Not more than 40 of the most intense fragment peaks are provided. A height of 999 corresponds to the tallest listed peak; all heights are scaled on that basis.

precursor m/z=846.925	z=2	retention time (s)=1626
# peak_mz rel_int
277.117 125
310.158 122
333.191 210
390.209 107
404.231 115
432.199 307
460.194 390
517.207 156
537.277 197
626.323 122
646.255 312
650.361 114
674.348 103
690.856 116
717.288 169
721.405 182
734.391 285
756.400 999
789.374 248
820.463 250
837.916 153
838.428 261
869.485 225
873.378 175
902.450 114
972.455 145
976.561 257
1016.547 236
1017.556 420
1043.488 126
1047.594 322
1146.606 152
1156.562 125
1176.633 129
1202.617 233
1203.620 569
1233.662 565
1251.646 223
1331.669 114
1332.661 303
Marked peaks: 390.209 y3 | 432.199 a4 | 460.194 b4 | 517.207 b5 | 537.277 y4 | 646.255 b6 | 650.361 y5 | 717.288 b7 | 721.405 y6 | 734.391 y14 2+ | 820.463 y7 | 837.916 prec-H2O 2+ | 838.428 prec-NH3 2+ | 873.378 b9 | 972.455 b10 | 976.561 y9 | 1043.488 b11 | 1047.594 y10 | 1156.562 b12 | 1176.633 y11 | 1233.662 y12
Suggested sequence: [-17.0265]-QNPHGEAGVVAIFSQR [99%]
PTMs: cyclisation to pyroglutamate on the N-terminus | Formula: C74H113N23O23 | Explained intensity: 50% | Bond coverage: 10 of 15 | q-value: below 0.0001

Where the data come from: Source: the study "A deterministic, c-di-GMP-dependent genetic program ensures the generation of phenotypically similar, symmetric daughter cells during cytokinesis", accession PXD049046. Sample from Myxococcus xanthus. The sample: material: cells; treatment: biotin 100 µM and cephalexin 35 µg/ml; time: 4 h; medium: 1% CTT liquid medium; extract: streptavidin enrichment of biotinylated proteins, on-bead tryptic digest. The digest was prepared with trypsin. Mass spectrometer: Orbitrap Exploris 480. Fragmentation method: HCD.